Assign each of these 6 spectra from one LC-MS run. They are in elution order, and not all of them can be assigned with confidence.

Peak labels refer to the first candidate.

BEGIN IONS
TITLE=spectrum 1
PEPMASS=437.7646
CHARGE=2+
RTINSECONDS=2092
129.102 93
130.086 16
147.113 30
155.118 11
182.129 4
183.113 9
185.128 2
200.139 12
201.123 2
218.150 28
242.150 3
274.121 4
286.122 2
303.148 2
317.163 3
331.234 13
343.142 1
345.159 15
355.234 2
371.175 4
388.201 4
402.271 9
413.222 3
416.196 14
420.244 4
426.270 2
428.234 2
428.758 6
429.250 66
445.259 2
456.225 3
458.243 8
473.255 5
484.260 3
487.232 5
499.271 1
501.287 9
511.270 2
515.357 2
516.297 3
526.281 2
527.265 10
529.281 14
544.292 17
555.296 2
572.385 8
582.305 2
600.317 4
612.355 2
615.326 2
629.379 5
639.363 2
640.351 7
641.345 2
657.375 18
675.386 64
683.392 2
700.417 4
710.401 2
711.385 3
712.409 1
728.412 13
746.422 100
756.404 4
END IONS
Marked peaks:
746.42,y7
429.25,precursor-17^2+
675.39,y6
200.14,b2
183.11,b2-17
428.76,precursor-18^2+
388.20,int. MAKG
274.12,int. AMA
182.13,b2-18
700.42,b7
683.39,b7-17
Proposed sequence: KAMAKGLR
Confidence: 0.30
Other contenders: KPVM[Oxidation]KGAK, probability 0.05
More than one sequence is compatible with the scan.

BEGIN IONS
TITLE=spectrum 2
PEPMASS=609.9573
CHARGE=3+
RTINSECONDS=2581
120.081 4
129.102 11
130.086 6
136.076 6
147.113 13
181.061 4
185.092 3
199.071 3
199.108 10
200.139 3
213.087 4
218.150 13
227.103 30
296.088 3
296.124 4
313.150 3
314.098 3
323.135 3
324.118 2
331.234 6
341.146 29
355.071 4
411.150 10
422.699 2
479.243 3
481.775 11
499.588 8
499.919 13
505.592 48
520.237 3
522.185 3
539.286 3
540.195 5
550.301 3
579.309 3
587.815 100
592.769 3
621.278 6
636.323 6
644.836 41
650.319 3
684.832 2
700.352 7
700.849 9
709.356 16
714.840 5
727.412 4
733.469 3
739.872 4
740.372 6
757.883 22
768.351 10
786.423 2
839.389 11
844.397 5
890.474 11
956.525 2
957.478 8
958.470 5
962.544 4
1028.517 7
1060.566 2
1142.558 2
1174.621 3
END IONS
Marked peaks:
587.82,y10^2+
505.59,y13^3+
644.84,y11^2+
227.10,int. PE
341.15,int. PEN
757.88,y13^2+
709.36,y12^2+
218.15,y2
147.11,y1
129.10,y1-18
481.78,y8^2+
411.15,b4
199.11,int. PE-28
700.85,y12-17^2+
700.35,y12-18^2+
331.23,y3
636.32,y11-17^2+
130.09,y1-17
540.20,b5
181.06,b2-18
120.08,imm F
962.54,y8
213.09,int. DP
323.14,int. PEN-18
1174.62,y10
522.19,b5-18
199.07,b2
185.09,int. DP-28
539.29,y9^2+
314.10,b3
200.14,y2-18
733.47,y6
296.09,b3-18
Proposed sequence: [Gln->pyro-Glu]-QSDPENPDNDRFVLAK
Confidence: 0.99
PTMs: cyclisation to pyroglutamate on the N-terminus
Chemical formula: C78H118N22O29
Calculated monoisotopic mass: 1826.8435 Da
Bond coverage: 11 of 15
Species: Homo sapiens

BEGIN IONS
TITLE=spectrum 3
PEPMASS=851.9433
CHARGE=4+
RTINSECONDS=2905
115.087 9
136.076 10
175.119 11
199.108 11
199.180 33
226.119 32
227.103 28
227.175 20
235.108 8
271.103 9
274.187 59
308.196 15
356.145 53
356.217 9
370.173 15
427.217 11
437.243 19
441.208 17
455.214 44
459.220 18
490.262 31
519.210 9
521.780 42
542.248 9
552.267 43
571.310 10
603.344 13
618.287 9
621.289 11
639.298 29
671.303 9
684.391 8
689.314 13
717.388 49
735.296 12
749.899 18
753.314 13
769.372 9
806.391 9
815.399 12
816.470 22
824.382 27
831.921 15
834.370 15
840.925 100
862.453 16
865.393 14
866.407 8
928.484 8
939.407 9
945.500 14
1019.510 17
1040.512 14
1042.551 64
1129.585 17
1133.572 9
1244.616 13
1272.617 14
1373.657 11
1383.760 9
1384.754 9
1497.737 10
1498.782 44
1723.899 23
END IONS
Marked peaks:
840.93,y15^2+
1042.55,y9
274.19,y2
717.39,y6
455.21,int. PIED
1498.78,b13
552.27,int. PPIED
521.78,y9^2+
199.18,a2
226.12,int. PQ
490.26,y4
639.30,int. PPIEDS
227.10,int. PE
1723.90,b15
227.18,b2
437.24,int. PPIE
749.90,b13^2+
1129.59,y10
862.45,b15^2+
831.92,y15-18^2+
308.20,int. PPI
945.50,y8
603.34,y5
1244.62,y11
199.11,int. PE-28
1373.66,y12
175.12,y1
571.31,b5
1384.75,b12 isotope
356.22,b3
1383.76,b12
542.25,int. PIEDS
684.39,b6
Proposed sequence: LIESQIQTSRNLDPQPPIEDSPEVNITDVR isolated at M+1
Confidence: 0.90
PTMs: none
Chemical formula: C145H239N41O53
Calculated monoisotopic mass: 3402.7267 Da
Bond coverage: 17 of 29
Species: Homo sapiens

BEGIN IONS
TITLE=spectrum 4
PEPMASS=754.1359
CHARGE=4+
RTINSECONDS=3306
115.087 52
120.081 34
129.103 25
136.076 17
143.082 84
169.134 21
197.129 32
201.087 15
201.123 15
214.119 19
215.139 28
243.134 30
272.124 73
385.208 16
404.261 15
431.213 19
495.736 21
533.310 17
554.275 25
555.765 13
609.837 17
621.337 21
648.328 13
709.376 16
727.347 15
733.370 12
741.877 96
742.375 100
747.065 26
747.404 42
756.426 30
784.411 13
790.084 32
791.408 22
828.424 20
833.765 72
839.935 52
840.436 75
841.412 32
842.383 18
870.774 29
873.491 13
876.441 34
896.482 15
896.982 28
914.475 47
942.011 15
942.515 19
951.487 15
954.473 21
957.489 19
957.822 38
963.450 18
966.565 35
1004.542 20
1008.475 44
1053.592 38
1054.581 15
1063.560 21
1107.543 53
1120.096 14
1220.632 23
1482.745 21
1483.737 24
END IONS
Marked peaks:
143.08,b2
272.12,b3
833.77,y21^3+
115.09,a2
914.48,y23^3+
747.40,y6
957.82,y24^3+ isotope
876.44,y7
790.08,y20^3+
747.07,y19^3+
129.10,y1-18
1063.56,y18^2+
1004.54,y8
957.49,y24^3+
942.52,y16^2+ isotope
609.84,y10^2+
533.31,y4
709.38,y18^3+
385.21,b4
942.01,y16^2+
404.26,y3
1120.10,y19^2+
648.33,y5
873.49,y15^2+
Proposed sequence: AAELEMELNEHSLVIDTLKEVDETRK isolated at M+1
Confidence: 0.90
PTMs: none
Chemical formula: C128H214N34O47S
Calculated monoisotopic mass: 3011.5121 Da
Bond coverage: 16 of 25
Species: Homo sapiens

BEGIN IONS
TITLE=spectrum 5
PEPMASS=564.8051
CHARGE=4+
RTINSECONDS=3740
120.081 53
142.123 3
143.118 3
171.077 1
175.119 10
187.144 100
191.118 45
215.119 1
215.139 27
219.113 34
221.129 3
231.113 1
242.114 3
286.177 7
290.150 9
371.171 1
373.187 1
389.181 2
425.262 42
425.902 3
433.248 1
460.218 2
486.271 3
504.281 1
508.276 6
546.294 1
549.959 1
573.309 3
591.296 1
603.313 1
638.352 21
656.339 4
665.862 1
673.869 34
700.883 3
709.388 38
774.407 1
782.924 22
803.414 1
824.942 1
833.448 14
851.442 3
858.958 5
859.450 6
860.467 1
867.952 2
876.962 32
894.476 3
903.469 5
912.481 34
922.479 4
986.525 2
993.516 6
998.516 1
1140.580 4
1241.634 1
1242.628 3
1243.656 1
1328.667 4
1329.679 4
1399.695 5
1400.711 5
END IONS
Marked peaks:
187.14,a2
120.08,imm F
191.12,int. AF-28
425.26,y3
709.39,y12^2+
912.48,y16^2+
673.87,y11^2+
219.11,int. AF
876.96,y15^2+
215.14,b2
782.92,y13^2+
638.35,y10^2+
833.45,y14^2+
175.12,y1
290.15,int. AFA
286.18,b3
508.28,y8^2+
858.96,b16^2+
903.47,y16-18^2+
486.27,b5-18
425.90,y10^3+
573.31,b6-18
867.95,y15-18^2+
433.25,b4
998.52,y8-17
504.28,b5
774.41,y13-17^2+
Proposed sequence: TIAFASTFAAFLTRAFDHIR
Confidence: 0.99
PTMs: none
Chemical formula: C106H158N28O27
Calculated monoisotopic mass: 2255.1851 Da
Bond coverage: 13 of 19
Species: Homo sapiens

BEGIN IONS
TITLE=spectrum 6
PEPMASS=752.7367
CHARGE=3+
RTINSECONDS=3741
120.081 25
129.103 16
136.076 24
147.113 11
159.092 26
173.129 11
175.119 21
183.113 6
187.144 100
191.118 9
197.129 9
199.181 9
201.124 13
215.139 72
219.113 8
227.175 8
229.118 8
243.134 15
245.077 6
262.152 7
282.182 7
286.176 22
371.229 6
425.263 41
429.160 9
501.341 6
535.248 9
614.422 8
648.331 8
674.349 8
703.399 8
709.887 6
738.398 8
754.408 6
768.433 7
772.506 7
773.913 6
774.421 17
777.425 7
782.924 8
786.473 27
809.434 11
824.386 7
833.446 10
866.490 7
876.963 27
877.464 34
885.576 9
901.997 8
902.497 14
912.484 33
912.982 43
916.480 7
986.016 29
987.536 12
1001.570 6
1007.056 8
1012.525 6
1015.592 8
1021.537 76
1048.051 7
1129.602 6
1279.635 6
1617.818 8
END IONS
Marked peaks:
187.14,a2
1021.54,y18^2+
215.14,b2
912.98,y16^2+ isotope
425.26,y3
877.46,y15^2+ isotope
912.48,y16^2+
986.02,y17^2+
876.96,y15^2+
120.08,imm F
286.18,b3
175.12,y1
833.45,y14^2+
197.13,b2-18
191.12,int. AF-28
782.92,y13^2+
219.11,int. AF
674.35,b7-18
916.48,b17^2+
1012.53,y18-18^2+
773.91,y13-18^2+
Proposed sequence: TIAFASTFAAFLTRAFDHIR
Confidence: 0.90
PTMs: none
Chemical formula: C106H158N28O27
Calculated monoisotopic mass: 2255.1851 Da
Bond coverage: 8 of 19
Species: Homo sapiens

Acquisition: Sample species: Homo sapiens. Cleaved with trypsin. Peptides were fragmented with HCD.